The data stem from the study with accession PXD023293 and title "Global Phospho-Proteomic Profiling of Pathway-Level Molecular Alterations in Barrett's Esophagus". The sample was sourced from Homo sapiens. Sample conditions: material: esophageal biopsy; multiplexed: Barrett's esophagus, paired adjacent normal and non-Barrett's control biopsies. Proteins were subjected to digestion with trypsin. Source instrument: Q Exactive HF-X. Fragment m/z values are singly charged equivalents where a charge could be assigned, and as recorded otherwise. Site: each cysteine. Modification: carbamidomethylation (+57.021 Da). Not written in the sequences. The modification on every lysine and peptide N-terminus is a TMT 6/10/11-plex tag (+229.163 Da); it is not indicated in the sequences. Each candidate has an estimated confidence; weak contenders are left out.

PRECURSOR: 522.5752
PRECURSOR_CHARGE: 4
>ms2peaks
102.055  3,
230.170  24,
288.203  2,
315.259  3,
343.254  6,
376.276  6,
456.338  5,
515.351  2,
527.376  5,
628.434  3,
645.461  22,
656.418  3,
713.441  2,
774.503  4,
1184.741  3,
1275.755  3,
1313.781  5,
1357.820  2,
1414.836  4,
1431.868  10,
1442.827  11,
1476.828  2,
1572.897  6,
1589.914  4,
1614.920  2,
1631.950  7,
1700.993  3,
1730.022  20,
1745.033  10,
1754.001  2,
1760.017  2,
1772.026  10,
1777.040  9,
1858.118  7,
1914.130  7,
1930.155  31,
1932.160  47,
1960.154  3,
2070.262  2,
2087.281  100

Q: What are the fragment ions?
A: 376.276 -> y1 +K, 645.461 -> y3 +LR, 774.503 -> y4 +E, 1431.868 -> y8, 1631.950 -> y10 +AE, 1745.033 -> y11 +I, 343.254 -> b1 +L, 456.338 -> b2 +I, 527.376 -> b3 +A, 656.418 -> b4 +E, 713.441 -> b5 +G, 1184.741 -> b7 +NK, 1313.781 -> b8 +E, 1442.827 -> b9 +E, 515.351 -> y2-NH3, 628.434 -> y3-NH3, 1357.820 -> y7-NH3, 1414.836 -> y8-NH3, 1614.920 -> y10-NH3, 315.259 -> a1, 2087.281 -> prec, 102.055 -> immonium E, 230.170 -> whole tag

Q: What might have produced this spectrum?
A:
1. LIAEGNKEELRK, 99%